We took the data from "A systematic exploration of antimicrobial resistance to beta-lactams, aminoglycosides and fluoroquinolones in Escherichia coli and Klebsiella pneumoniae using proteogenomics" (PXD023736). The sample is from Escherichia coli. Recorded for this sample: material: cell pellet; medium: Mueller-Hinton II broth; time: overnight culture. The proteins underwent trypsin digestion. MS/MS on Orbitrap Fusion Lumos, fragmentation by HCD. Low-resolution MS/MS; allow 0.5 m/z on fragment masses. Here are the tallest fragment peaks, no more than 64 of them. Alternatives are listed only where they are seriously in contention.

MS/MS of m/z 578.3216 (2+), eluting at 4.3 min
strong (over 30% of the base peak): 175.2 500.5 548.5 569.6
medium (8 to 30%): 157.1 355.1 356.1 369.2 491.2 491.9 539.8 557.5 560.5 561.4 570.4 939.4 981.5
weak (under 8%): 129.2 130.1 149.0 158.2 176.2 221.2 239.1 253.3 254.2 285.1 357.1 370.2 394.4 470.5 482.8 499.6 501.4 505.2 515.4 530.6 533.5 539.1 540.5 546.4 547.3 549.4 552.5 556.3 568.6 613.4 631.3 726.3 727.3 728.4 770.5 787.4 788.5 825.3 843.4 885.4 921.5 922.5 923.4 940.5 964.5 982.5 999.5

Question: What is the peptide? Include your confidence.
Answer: RPDGSVNVRR
Confidence in the match: fairly high, 95%
Lower-ranked matches: none

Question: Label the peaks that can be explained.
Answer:
- a_1, 129.2
- y_1-H2O, 157.1
- y_1, 175.2
- b_2, 254.2
- b_3, 369.2
- b_3 isotope, 370.2
- b_9^2+ or y_9-H2O^2+, 491.2
- y_9^2+, 500.5
- prec-H2O^2+, 569.6
- b_7, 726.3
- y_7-NH3, 770.5
- y_7, 787.4
- y_7 isotope, 788.5
- y_8-NH3, 885.4
- b_9-NH3, 964.5
- b_9, 981.5
- y_9, 999.5

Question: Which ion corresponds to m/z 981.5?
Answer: Ion: b_9. m/z: 981.5. Corresponds to the first 9 residues (RPDGSVNVR), charge 1+.